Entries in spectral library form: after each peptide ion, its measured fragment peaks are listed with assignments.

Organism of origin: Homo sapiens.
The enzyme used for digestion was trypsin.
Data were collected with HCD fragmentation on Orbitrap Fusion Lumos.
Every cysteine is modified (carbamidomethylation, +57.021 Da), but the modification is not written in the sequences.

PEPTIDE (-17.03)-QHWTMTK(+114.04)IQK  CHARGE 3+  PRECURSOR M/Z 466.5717
126.051   8%
129.102   65% y1-H2O+
129.111   12%
130.065   10%
130.086   34% y1-NH3+
136.075   37%
141.102   16%
146.729   11%
147.113   41% y1+
151.612   12%
159.092   19% imm. W
166.061   16%
175.118   23%
178.205   22%
178.224   91%
185.165   14%
202.266   12%
221.104   47% a2+
242.150   17% internal-IQ
249.098   100% b2+
257.163   27% y2-H2O+
258.146   46% y2-NH3+
275.173   20% y2+
287.128   13%
287.192   17%
288.132   13% internal-WT
363.028   15%
388.255   41% y3+
390.187   13%
402.250   20%
425.217   22%
435.180   47% b3+
447.895   19%
501.317   15%
518.215   42% b4-H2O+
536.226   94% b4+
572.352   44%
573.369   16%
630.392   28% y4+
731.441   34% y5+
750.305   38% b6-H2O+
1101.307   16%
Certainty: near certain, 99%

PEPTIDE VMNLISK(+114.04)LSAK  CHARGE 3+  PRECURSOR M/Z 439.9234
129.101   11% y1-H2O+
130.086   5% y1-NH3+
141.101   3%
143.117   8%
147.112   14% y1+
155.117   58%
171.112   9%
177.121   3%
178.220   23%
183.112   9%
199.111   3%
199.180   6% internal-LI-CO
200.139   55% y2-H2O+
201.069   4%
201.122   7% y2-NH3+
203.120   62% a2+
209.091   6%
218.149   13% y2+
227.175   3% internal-LI
228.133   24% internal-NL
229.064   5%
231.115   20% b2+
246.090   43% internal-MN
272.166   4%
278.546   4%
294.180   3%
296.196   3%
305.181   28% y3+
312.888   3%
323.171   19%
327.164   4%
330.179   4% internal-SK(+114.04)
341.219   6% internal-NLI
345.158   39% b3+
346.209   4%
353.141   3%
359.174   17% internal-MNL
394.245   5%
412.256   5%
418.265   29% y4+
422.237   6%
423.226   7%
427.241   6%
430.248   10% a4+
443.262   11% internal-ISK(+114.04)
453.211   4%
455.211   4%
458.241   10% b4+
542.295   4% b9-NH3++
601.324   5%
603.383   4%
633.386   5%
660.403   12% y5+
690.413   20%
729.429   5% y6-H2O+
746.474   5%
747.436   100% y6+
772.345   4%
803.498   7%
842.513   4% y7-H2O+
860.519   46% y7+
973.605   13% y8+
1087.643   5% y9+
1098.616   4%
Certainty: near certain, 99%

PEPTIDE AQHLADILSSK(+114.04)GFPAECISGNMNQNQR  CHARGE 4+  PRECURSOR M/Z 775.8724
169.750   10%
175.119   9% y1+
178.203   22%
178.223   90%
298.141   22% internal-PAE
315.163   10%
345.825   13%
397.507   13%
399.271   12%
417.217   26% y3+
458.168   14% internal-PAEC
636.310   20% b6+
659.319   40% y5+
733.368   17% b13-NH3++
741.887   25% b13++
749.394   52% b7+
751.398   16%
790.370   28% y6+
825.941   17% b15++
862.469   21% b8+
890.958   19%
904.399   23% y7+
925.471   15%
945.415   13%
961.426   54% y8+
970.468   24% b17++
1031.433   28% y9-NH3+
1048.463   100% y9+
1161.533   14% y10+
Certainty: near certain, 99%

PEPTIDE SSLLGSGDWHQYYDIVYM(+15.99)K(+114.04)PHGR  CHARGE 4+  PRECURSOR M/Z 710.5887
175.071   12% b2+
178.209   36%
178.229   16%
199.180   16%
201.123   10% internal-SL
232.140   15% y2+
270.145   86% b3-H2O+
288.156   41% b3+
401.242   9% b4+
466.253   73% y4+
477.750   16% y7-CH4SO++
509.749   37% y7++
559.284   17% y8++
585.243   8%
586.300   13%
605.234   11%
616.326   8%
640.244   8%
661.777   25%
673.838   9%
681.323   10%
701.329   18%
703.326   8%
708.383   25% y5+
708.666   12%
718.322   9%
754.864   8% y11++
765.686   9% y17+++
768.309   8%
791.429   16% y6-CH4SO+
792.383   13%
792.705   12%
794.700   16% y18+++
807.702   9%
813.705   60% y19+++
814.039   100% y19+++ M+1
830.395   14%
836.396   7% y12++
851.403   33% y20+++
855.423   29% y6+
889.426   11%
892.429   7%
892.916   7%
937.462   9%
954.489   31% y7-CH4SO+
962.438   8%
969.461   18%
1018.490   62% y7+
1028.500   7%
1029.496   9%
1053.565   8% y8-CH4SO+
1066.501   12%
1077.469   11%
1078.471   11%
1117.550   22% y8+
1188.540   8%
1209.461   31%
1220.048   8% y19++
1322.545   39%
1421.599   20%
1422.621   16%
1435.638   12%
1436.617   11%
1534.719   7%
Certainty: near certain, 99%